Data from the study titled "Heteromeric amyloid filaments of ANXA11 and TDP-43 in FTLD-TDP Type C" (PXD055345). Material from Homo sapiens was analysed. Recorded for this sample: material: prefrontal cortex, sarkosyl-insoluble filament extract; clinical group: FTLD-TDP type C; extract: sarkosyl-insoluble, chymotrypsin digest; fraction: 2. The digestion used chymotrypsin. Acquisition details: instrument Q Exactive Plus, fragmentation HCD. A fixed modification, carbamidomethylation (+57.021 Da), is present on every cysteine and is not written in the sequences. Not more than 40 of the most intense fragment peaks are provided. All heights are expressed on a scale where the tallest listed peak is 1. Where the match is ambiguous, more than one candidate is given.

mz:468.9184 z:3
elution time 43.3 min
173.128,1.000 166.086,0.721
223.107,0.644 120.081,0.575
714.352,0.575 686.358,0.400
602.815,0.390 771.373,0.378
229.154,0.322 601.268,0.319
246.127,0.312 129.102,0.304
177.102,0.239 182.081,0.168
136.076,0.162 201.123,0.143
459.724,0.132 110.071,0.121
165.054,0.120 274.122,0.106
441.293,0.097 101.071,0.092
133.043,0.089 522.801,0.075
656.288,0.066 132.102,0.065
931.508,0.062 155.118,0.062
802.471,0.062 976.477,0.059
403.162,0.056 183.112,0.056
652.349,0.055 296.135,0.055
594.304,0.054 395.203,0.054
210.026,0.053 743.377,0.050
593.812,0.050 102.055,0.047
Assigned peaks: a2+ 173.128, y10++ 602.815, y2+ 229.154, b2+ 201.123, imm C(cam) 133.043, y9++ 522.801, y1+ 132.102, y8+ 931.508, y7+ 802.471, int. CLE 403.162, b2-H2O+ 183.112, y11++ 652.349, y10-NH3++ 594.304, y10-H2O++ 593.812, imm E 102.055
Proposed peptide: TVCLETEKKSPL (0.99)
Modified residues: only the fixed ones | Precursor mass error: +0.3 ppm | Matched intensity: 30% | Backbone bonds with an ion: 7 of 11 | From protein: Biliverdin reductase A (BLVRA, P53004) | Location: 202-213 | Species: Homo sapiens | Observed mass: 1403.733 Da | Cleavage: one end was not made by the enzyme | Order not shown by the fragments: T6-S10